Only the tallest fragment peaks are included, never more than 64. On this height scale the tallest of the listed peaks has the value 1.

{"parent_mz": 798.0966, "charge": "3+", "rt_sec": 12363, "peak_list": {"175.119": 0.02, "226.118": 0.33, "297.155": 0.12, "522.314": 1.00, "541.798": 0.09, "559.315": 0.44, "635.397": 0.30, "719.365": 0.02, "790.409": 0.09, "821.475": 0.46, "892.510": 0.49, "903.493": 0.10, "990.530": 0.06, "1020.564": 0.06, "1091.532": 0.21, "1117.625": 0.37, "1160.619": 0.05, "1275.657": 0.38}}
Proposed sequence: IAPEHLELSVADPQAWLPHIR
Match confidence: secure
Modified residues: none; Chemical formula: C110H170N30O30; Precursor mass error: -0.8 ppm; Matched intensity: 93%; Cleavages seen: 11 of 20; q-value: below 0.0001; Organism: Pseudomonas putida; Observed mass: 2391.268 Da; Order not shown by the fragments: I1-E7, V10-A11, P18-I20
Fragment annotation: 175.119 = y(1), 522.314 = y(4), 635.397 = y(5), 821.475 = y(6), 892.510 = y(7), 1020.564 = y(8), 1117.625 = y(9), 559.315 = y(9)^2+, 790.409 = b(7), 903.493 = b(8), 990.530 = b(9), 1160.619 = b(11), 1275.657 = b(12), 226.118 = int(PQ), 297.155 = int(PQA)

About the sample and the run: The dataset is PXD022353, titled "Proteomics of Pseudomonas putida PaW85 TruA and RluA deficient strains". Organism(s): Pseudomonas putida KT2440. Recorded for this sample: strain: PaW85 (KT2440 isogenic); material: whole cells; genotype: rluA deletion; medium: M9 glucose + casamino acids; time: mid-log phase. Digested with trypsin. Instrument: LTQ Orbitrap XL.